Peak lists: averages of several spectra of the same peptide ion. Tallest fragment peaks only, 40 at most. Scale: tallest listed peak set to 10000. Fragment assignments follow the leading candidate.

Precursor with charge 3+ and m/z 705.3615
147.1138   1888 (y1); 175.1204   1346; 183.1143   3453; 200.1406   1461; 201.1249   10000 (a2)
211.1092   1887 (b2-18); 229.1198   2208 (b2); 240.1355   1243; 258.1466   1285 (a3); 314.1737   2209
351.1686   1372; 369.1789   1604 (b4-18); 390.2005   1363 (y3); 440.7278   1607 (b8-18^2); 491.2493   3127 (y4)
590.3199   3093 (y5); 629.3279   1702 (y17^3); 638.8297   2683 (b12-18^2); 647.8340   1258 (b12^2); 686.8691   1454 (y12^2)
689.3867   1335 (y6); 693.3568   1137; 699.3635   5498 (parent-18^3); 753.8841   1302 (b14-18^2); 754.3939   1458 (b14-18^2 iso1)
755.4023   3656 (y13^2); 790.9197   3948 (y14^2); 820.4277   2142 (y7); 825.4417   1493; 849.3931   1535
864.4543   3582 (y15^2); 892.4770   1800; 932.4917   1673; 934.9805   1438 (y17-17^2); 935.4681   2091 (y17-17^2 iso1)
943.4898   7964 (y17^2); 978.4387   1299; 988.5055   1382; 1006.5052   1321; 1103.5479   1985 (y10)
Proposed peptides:
1) EVGTFAHRLPADMVVTNEK 0.99
Modifications: none
Calculated mass: 2113.0626 Da
Cleavages seen: 12 of 18
Residues whose order the peaks leave open: E1-V2, G3-T4, R8-L9, P10-D12, N17-E18

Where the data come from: organism=Escherichia coli. The peptide ions were fragmented by HCD.